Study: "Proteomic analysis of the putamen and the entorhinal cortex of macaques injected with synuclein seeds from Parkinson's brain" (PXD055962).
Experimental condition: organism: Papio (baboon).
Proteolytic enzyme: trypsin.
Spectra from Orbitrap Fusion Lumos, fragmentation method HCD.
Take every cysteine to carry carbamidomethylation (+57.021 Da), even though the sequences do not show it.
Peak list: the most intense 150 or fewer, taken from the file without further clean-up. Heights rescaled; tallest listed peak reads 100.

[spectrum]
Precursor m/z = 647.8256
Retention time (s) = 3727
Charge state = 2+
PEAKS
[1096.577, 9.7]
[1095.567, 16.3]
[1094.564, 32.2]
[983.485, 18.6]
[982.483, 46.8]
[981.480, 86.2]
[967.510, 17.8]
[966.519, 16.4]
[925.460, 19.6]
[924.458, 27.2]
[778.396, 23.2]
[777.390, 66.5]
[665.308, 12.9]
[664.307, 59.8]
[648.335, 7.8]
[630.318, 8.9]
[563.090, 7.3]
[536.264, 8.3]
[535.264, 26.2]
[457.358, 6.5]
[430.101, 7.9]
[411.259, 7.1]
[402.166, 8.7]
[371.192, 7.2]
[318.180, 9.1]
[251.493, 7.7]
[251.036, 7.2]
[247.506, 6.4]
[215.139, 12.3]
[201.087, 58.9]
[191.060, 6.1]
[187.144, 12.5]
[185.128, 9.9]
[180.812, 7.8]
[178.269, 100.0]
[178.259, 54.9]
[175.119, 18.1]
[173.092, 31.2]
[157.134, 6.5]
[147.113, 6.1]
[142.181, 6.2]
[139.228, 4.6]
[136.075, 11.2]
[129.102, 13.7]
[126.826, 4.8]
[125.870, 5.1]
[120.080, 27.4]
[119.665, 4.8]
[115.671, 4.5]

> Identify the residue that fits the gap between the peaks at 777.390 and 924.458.
The gap is 147.068, which matches phenylalanine (F), residue mass 147.068.

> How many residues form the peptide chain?
Its length is 11 residues.

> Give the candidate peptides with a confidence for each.
AELGFLESCLR
Estimated confidence: confident
Other possibilities: n/a

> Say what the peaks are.
120.080 [F immonium], 173.092 [a2], 175.119 [y1], 201.087 [b2], 318.180 [int LGF], 371.192 [b4], 535.264 [y4], 536.264 [y4 iso1], 664.307 [y5], 665.308 [y5 iso1], 777.390 [y6], 778.396 [y6 iso1], 924.458 [y7], 925.460 [y7 iso1], 981.480 [y8], 982.483 [y8 iso1], 983.485 [y8 iso2], 1094.564 [y9], 1095.567 [y9 iso1], 1096.577 [y9 iso2]

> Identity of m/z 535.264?
The peak at m/z 535.264 is the ion y4, which here means the last 4 residues (SCLR), charge 1+.

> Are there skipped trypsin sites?
There are none.

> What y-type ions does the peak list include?
y1, y4, y5, y6, y7, y8 and y9.

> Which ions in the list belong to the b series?
b2 and b4.